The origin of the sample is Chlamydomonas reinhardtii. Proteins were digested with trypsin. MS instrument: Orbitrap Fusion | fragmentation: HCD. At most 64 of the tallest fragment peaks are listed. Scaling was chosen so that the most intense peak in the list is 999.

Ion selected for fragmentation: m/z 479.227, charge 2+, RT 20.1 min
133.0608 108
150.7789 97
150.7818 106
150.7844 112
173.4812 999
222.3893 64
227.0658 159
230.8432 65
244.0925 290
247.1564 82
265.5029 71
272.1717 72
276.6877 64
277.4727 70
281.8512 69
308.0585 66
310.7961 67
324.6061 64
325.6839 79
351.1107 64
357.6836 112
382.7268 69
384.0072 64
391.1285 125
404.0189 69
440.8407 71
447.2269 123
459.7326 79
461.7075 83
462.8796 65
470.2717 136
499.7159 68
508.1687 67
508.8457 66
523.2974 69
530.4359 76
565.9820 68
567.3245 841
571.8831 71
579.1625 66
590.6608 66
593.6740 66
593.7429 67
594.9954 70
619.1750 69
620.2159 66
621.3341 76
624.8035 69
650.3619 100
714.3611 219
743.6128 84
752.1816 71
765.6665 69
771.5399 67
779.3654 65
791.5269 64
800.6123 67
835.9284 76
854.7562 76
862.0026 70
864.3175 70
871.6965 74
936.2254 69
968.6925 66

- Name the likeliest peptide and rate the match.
  DQM(ox)PPTPR, probability 0.99

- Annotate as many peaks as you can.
  567.3245 (y5), 244.0925 (b2), 714.3611 (y6), 227.0658 (b2-17), 470.2717 (y4), 391.1285 (b3), 447.2269 (precursor-64^2), 357.6836 (y6^2), 650.3619 (y6-64), 325.6839 (y6-64^2), 272.1717 (y2)

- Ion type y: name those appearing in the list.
  y2, y4, y5 and y6.

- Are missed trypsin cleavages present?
  Missed cleavages: none.

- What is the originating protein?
  RRM domain-containing protein (CHLRE_07g330300v5, A0A2K3DJU4), residues 187 to 194.

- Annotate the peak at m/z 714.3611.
  Ion y6 is the peak at m/z 714.3611: the last 6 residues (MPPTPR), charge 1+.